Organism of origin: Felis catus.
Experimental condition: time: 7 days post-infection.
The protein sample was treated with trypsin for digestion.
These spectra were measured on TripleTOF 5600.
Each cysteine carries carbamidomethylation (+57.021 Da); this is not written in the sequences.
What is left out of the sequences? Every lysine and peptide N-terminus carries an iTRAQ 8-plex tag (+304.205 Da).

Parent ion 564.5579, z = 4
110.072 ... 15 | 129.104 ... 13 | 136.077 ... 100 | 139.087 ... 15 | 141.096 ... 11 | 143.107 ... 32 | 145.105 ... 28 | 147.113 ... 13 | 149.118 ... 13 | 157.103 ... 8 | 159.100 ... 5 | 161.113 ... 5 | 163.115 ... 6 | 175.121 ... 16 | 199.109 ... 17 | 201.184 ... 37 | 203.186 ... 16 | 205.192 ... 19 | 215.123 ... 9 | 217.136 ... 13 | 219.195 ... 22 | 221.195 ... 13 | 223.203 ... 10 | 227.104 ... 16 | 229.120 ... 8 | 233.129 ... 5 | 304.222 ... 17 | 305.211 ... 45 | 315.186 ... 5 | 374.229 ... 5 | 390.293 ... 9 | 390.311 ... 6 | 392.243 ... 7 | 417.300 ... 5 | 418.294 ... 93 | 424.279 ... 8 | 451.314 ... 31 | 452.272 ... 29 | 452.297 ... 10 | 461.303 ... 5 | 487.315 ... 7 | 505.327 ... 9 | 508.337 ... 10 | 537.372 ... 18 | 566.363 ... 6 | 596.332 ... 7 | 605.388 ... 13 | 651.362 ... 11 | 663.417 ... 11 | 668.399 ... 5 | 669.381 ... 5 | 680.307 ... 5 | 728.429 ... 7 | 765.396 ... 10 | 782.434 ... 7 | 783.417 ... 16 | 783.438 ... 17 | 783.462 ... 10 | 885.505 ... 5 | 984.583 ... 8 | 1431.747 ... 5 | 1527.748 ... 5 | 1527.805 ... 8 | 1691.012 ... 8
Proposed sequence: IFYPETTDVYDRK, probability 98%
Modifications: only the fixed ones; Formula: C90[13C]14H159N23[15N]2O30; Precursor mass error: -3.1 ppm; Explained intensity: 34%; Bonds covered: 6 of 12; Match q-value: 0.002; Residues whose order the peaks leave open: F2-Y3, P4-E5, T6-D8, Y10-R12
Assigned peaks: 136.08 is immonium Y, 305.21 is whole tag, 418.29 is b1, 451.31 is y1, 537.37 is a2, 651.36 is y8++, 728.43 is b3, 885.51 is y4, 984.58 is y5, 1527.81 is y10